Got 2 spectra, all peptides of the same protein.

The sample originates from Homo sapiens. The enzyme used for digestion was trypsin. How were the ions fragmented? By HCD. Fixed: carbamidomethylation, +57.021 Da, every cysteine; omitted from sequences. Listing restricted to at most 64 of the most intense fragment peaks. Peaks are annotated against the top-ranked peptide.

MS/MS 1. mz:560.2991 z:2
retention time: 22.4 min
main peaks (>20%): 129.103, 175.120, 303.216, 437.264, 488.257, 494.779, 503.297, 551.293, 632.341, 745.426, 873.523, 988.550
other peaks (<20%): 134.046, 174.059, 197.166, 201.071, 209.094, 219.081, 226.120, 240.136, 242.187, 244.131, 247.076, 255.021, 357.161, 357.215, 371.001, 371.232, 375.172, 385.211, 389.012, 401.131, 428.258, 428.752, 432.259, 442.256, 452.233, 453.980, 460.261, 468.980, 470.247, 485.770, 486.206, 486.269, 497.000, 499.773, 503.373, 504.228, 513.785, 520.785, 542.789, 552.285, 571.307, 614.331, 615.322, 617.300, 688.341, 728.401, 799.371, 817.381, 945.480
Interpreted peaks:
- y1 +R, 175.120
- y2 +K, 303.216
- y3 +E, 432.259
- y4 +A, 503.297
- y5 +E, 632.341
- y6 +L, 745.426
- y7 +K, 873.523
- y7(2+), 437.264
- y8 +D, 988.550
- y8(2+), 494.779
- b2 +MD, 247.076
- b3 +K, 375.172
- b4 +L, 488.257
- b5 +E, 617.300
- b6 +A, 688.341
- b7 +E, 817.381
- b8 +K, 945.480
- y4-17, 486.269
- y5-18, 614.331
- y6-17, 728.401
- y7-18(2+), 428.258
- y7-17(2+), 428.752
- y8-18(2+), 485.770
- b3-18, 357.161
- b4-18, 470.247
- b7-18, 799.371
- a2, 219.081
- a4, 460.261
- precursor-18(2+), 551.293
- internal-KL, 242.187
- internal-DK, 244.131
- internal-DKL, 357.215
- internal-KLE, 371.232
Proposed peptide: MDKLEAEKR, probability 0.99

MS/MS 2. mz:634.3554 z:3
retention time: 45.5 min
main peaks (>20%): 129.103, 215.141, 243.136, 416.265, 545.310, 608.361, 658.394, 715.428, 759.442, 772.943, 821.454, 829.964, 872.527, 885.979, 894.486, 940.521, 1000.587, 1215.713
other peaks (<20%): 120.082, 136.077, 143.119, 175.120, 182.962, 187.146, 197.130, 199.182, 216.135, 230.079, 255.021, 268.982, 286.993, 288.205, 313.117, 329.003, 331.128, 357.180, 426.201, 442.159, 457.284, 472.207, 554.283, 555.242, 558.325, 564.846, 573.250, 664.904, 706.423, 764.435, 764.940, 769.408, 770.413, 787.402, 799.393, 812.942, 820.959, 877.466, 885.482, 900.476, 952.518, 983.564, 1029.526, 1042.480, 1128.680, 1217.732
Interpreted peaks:
- y1 +R, 175.120
- y2 +L, 288.205
- y3 +Q, 416.265
- y4 +E, 545.310
- y5 +L, 658.394
- y6 +T, 759.442
- y7 +L, 872.527
- y8 +Q, 1000.587
- y9 +K, 1128.680
- y9(2+), 564.846
- y10 +S, 1215.713
- y10(2+), 608.361
- y11(2+) +I, 664.904
- y12(2+) +T, 715.428
- y13(2+) +D, 772.943
- y14(2+) +N, 829.964
- y15(2+) +E, 894.486
- b2 +LE, 243.136
- b3 +N, 357.180
- b4 +D, 472.207
- b9, 1029.526
- y8-17, 983.564
- y12-18(2+), 706.423
- y13-17(2+), 764.435
- y14-18(2+), 820.959
- y14-17(2+), 821.454
- y15-18(2+), 885.482
- y15-17(2+), 885.979
- b5-18, 555.242
- a2, 215.141
- internal-SK, 216.135
- internal-ND, 230.079
- internal-NDT-18, 313.117
- internal-NDT, 331.128
- internal-ISKQ, 457.284
- y13-17(2+) 13C, 764.940
Proposed peptide: LENDTISKQLTLEQLR, probability 0.99

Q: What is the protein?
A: Coiled-coil domain-containing protein 6 (CCDC6, Q16204).

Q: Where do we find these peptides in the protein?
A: LENDTISKQLTLEQLR (181-196), MDKLEAEKR (221-229).

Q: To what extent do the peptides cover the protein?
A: Out of 474 residues, 25; that is 5%.